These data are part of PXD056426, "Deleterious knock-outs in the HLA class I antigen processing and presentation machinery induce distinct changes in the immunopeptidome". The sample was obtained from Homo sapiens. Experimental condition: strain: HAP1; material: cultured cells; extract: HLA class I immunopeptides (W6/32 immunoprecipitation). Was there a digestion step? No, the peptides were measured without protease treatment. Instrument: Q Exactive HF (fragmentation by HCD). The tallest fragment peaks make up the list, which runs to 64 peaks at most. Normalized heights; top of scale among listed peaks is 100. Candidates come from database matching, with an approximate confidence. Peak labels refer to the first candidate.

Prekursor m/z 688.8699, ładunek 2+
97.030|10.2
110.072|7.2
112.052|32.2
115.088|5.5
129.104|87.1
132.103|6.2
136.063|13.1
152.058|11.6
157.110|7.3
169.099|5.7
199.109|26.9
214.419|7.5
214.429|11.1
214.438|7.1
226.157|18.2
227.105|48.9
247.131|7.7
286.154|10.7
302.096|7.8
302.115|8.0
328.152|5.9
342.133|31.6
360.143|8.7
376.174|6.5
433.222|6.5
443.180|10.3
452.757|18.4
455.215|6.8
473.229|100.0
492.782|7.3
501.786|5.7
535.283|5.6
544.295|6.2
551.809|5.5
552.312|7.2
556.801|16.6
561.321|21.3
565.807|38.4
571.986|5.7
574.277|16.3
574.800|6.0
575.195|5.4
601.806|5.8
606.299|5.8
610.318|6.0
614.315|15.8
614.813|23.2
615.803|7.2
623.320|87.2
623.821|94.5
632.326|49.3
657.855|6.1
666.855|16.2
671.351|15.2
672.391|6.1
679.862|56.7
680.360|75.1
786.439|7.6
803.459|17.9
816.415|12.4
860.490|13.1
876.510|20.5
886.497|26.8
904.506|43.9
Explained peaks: 132.103 = y1 +L, 247.131 = y2 +D, 376.174 = y3 +E, 473.229 = y4 +P, 574.277 = y5 +T, 816.415 = y7 +KN, 286.154 = b2 +RE, 433.222 = b3 +F, 561.321 = b4 +K, 803.459 = b6 +KN, 904.506 = b7 +T, 452.757 = b7++, 565.807 = b9++ +PE, 623.320 = b10++ +D, 455.215 = y4-H2O, 601.806 = y10-H2O++, 544.295 = b4-NH3, 672.391 = b5-NH3, 786.439 = b6-NH3, 886.497 = b7-H2O, 556.801 = b9-H2O++, 614.315 = b10-H2O++, 614.813 = b10-NH3++, 876.510 = a7, 679.862 = precursor-H2O++, 680.360 = precursor-NH3++, 199.109 = internal TP, 227.105 = internal PE, 328.152 = internal TPE, 342.133 = internal PED, 443.180 = internal TPED, 623.821 = b10++ isotope
Top hit: REFKKNTPEDL (very high)
Share of listed intensity explained: 68% | Bond coverage: 8 of 10 | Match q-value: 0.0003 | From protein: Homeobox protein cut-like 1 (CUX1, P39880) | Protein positions: 39-49 | Protein's organism: Homo sapiens | Neutral mass: 1375.725 Da